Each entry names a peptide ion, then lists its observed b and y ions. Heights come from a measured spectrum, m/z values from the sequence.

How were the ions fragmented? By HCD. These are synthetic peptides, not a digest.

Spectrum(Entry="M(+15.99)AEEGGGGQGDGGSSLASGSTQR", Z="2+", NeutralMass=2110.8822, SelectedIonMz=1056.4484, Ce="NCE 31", masses=[175.119,219.080,303.178,348.122,404.225,477.165,491.257,534.186,548.279,591.208,635.311,648.229,705.251,706.348,818.370,819.432,833.309,882.891,890.331,906.464,993.496,1050.517,1107.539,1222.566,1279.587,1407.646,1464.667,1521.689,1578.710,1635.732,1764.774], heights=[20.53,50.59,12.83,49.05,18.13,15.64,14.20,4.22,52.54,4.80,100.00,4.09,3.09,77.20,4.79,27.91,7.31,2.78,4.02,36.25,22.51,24.46,77.93,25.17,76.12,11.74,21.90,19.60,18.43,35.67,11.17], ann=["y1","b2","y2","b3","y3","b4","y4","b5","y5","b6","y6","b7","b8","y7","y19++","y8","b9","y20++","b10","y9","y10","y11","y12","y13","y14","y15","y16","y17","y18","y19","y20"])

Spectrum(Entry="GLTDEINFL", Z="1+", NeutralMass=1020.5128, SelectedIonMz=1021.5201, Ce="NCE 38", masses=[132.102,171.113,272.160,279.170,387.187,516.230,629.314], heights=[5.89,100.00,64.89,31.91,51.27,67.24,5.67], ann=["y1","b2","b3","y2","b4","b5","b6"])

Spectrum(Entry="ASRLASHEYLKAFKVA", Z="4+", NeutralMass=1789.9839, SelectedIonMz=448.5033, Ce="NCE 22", masses=[189.123,250.153,268.166,293.669,317.218,332.213,362.198,402.561,419.563,426.720,428.262,431.571,443.242,464.287,470.287,492.265,499.299,508.251,534.808,534.963,544.979,564.793,567.986,573.990,586.331,603.338,628.841,646.854,663.419,737.894,1128.580], heights=[12.23,5.75,57.81,5.28,10.55,10.91,33.08,35.55,16.81,63.96,6.54,20.47,50.73,39.16,19.42,4.04,13.88,95.61,37.65,81.30,6.78,82.96,100.00,69.63,14.92,28.25,40.28,16.20,6.68,3.44,3.38], ann=["y2","b5++","y5++","b6++","y3","y6++","b7++","y10+++","b11+++","b8++","b4","y11+++","b12+++","y4","y8++","b13+++","b5","b9++","y9++","b14+++","y14+++","b10++","b15+++","y15+++","b6","y10++","b11++","y11++","y6","b13++","b10"])

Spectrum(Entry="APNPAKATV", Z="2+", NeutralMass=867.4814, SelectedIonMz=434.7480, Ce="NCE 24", masses=[118.086,169.097,219.134,283.140,290.166,290.171,293.682,325.685,350.703,376.208,380.193,399.229,418.266,451.230,489.303,579.325,586.356,650.362,700.399,751.410,797.452], heights=[7.17,17.14,5.53,14.16,0.66,0.66,7.73,0.47,15.04,10.15,1.10,100.00,3.89,3.11,4.11,2.73,74.32,4.67,36.62,9.33,2.01], ann=["y1","b2","y2","b3","b6++","y3","y6++","b7++","y7++","b8++","b4","y8++","y4","b5","y5","b6","y6","b7","y7","b8","y8"])

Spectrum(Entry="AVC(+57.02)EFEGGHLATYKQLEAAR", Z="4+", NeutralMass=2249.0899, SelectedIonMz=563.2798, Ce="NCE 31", masses=[171.113,175.119,246.156,317.193,331.143,344.193,408.240,446.236,460.186,467.593,486.600,489.772,505.607,540.296,548.622,559.320,575.814,597.644,632.356,640.659,645.309,687.378,694.002,700.886,729.397,757.907,815.473,822.429,895.963,960.484,978.537,1040.500,1079.584,1150.621,1263.706,1435.631], heights=[58.74,15.25,5.66,29.79,15.30,3.49,16.16,45.65,4.06,6.84,1.95,7.12,21.18,14.67,10.42,73.19,25.90,40.19,23.27,6.54,0.94,75.78,44.12,16.94,14.27,92.58,19.85,59.72,100.00,15.83,12.52,1.29,18.90,26.51,8.91,1.02], ann=["b2","y1","y2","y3","b3","y6++","y7++","y4","b4","y12+++","y13+++","y8++","y14+++","y9++","y15+++","y5","y10++","y16+++","y11++","y17+++","b17+++","y6","y18+++","y12++","y13++","y14++","y7","y15++","y16++","y17++","y8","y18++","y9","y10","y11","b13"])

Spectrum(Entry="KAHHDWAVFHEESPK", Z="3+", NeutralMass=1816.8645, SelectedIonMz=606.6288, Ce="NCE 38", masses=[147.113,200.139,244.166,331.198,337.198,363.674,388.185,423.704,437.209,460.240,589.283,589.284,615.301,615.302,726.342,775.363,846.401,873.410,945.469,972.479,1043.516], heights=[100.00,13.11,72.17,37.13,19.22,34.15,18.88,30.45,17.14,15.52,56.19,56.19,11.45,11.45,45.55,10.92,33.28,39.98,13.36,16.20,12.29], ann=["y1","b2","y2","y3","b3","y6++","b6++","b7++","y7++","y4","y5","b5","y10++","b10++","y6","b6","b7","y7","b8","y8","y9"])

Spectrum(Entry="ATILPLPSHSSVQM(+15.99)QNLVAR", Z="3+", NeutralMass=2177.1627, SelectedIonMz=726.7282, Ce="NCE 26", masses=[173.092,175.119,246.156,286.176,345.224,399.260,424.226,458.309,488.256,496.313,537.790,572.352,581.306,609.397,624.822,693.351,700.410,736.867,785.394,841.936,847.445,890.462,947.004,975.504,1003.546,1074.572,1104.605,1161.604,1203.673,1248.636,1385.695,1472.727,1569.780,1606.826], heights=[4.42,1.58,2.02,25.39,1.81,9.81,0.53,0.99,0.85,0.73,0.16,1.47,0.14,0.37,0.15,2.27,1.65,0.73,42.85,4.84,1.78,100.00,12.39,1.90,2.59,0.63,0.13,1.33,0.23,2.02,0.58,0.25,0.84,0.13], ann=["b2","y1","y2","b3","y3","b4","y7++","y4","y8++","b5","y9++","y5","y10++","b6","y11++","y12++","y6","y13++","y14++","y15++","y7","y16++","y17++","y8","y18++","y9","b11","y10","b12","y11","y12","y13","y14","b15"])